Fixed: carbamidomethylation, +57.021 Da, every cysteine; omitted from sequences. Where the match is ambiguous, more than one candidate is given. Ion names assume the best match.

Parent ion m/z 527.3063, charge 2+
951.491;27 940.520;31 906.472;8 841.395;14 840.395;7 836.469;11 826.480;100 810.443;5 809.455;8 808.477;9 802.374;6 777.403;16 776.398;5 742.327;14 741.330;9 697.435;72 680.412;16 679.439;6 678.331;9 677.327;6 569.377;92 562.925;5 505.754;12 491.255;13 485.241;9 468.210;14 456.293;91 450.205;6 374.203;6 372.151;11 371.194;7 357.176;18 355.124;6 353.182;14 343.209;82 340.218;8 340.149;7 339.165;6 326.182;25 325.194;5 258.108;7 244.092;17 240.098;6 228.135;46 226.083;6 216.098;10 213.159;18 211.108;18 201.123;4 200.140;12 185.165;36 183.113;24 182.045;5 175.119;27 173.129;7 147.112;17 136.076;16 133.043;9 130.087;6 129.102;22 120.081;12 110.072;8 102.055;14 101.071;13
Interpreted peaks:
mz,ion
101.071,imm(Q)
102.055,imm(E)
175.119,y1
200.140,a2
211.108,b2-NH3
216.098,int(NE-CO)
226.083,int(NE-H2O)
228.135,b2
240.098,int(EQ-H2O)
244.092,int(NE)
258.108,int(EQ)
326.182,y3-NH3
339.165,b3-H2O
340.149,b3-NH3
343.209,y3
353.182,int(EQI-H2O)
357.176,b3
371.194,int(EQI)
372.151,int(NEQ)
456.293,y4
468.210,b4-NH3
485.241,b4
569.377,y5
680.412,y6-NH3
697.435,y6
809.455,y7-NH3
826.480,y7
940.520,y8
Possible peptides:
1. LNEQILPAR (0.99)
Mods: none; Matched intensity: 66%; Bond coverage: 7 of 8; Protein: Methyltransferase OMS1, mitochondrial (OMS1, Q06668); Location: 196-204; Neutral mass: 1052.598 Da; Order taken from the database: P7-A8

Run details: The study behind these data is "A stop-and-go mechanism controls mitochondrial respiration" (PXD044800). This sample is of Saccharomyces cerevisiae origin. Proteolysis: trypsin. MS/MS acquired on Orbitrap Exploris 480.